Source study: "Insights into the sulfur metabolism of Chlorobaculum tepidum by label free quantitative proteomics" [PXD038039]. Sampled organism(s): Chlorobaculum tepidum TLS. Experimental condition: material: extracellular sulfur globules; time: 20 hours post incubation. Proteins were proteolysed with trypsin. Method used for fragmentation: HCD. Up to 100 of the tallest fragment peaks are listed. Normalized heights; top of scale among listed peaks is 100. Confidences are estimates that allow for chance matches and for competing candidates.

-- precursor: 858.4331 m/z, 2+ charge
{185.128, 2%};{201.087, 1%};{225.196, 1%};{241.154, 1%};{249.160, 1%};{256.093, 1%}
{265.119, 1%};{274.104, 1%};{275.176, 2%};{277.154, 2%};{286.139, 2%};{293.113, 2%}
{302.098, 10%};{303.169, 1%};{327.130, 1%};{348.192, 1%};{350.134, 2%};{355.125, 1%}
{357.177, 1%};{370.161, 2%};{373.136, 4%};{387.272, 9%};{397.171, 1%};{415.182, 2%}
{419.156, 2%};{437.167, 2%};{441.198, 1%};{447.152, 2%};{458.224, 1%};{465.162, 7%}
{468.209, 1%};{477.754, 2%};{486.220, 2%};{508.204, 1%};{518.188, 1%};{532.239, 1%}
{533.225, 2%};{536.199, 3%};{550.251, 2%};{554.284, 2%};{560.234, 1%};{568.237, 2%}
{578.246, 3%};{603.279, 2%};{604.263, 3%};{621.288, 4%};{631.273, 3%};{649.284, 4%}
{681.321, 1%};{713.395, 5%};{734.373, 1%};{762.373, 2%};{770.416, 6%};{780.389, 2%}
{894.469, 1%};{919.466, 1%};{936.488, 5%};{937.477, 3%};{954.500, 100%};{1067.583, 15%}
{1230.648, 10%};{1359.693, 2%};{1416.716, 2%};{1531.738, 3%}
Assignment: ALN[Deamidated]GEYLPSGPGGDLVR (0.99)
Modifications: deamidation on N3
Calculated monoisotopic mass: 1714.8526 Da
Explained intensity: 80%
Backbone bonds with an ion: 9 of 16
From protein: magnesium chelatase (CT1955, H2VFJ5)
Location: 876-892
Protein's organism: Chlorobaculum tepidum
Order not shown by the fragments: A1-L2, P8-S9, P11-D14, L15-R17
Assignments: 387.272 y3+, 713.395 y7+, 770.416 y8+, 954.500 y10+, 477.754 y10++, 1067.583 y11+, 1230.648 y12+, 1359.693 y13+, 1416.716 y14+, 1531.738 y15+, 185.128 b2+, 357.177 b4+, 486.220 b5+, 649.284 b6+, 762.373 b7+, 936.488 y10-H2O+, 937.477 y10-NH3+, 468.209 b5-H2O+, 631.273 b6-H2O+, 458.224 a5+, 621.288 a6+, 734.373 a7+, 249.160 internal-YL-CO, 265.119 internal-EY-CO, 277.154 internal-YL, 286.139 internal-LN[Deamidated]G, 293.113 internal-EY, 302.098 internal-N[Deamidated]GE, 327.130 internal-PGGD, 350.134 internal-GEY, 415.182 internal-LN[Deamidated]GE, 465.162 internal-N[Deamidated]GEY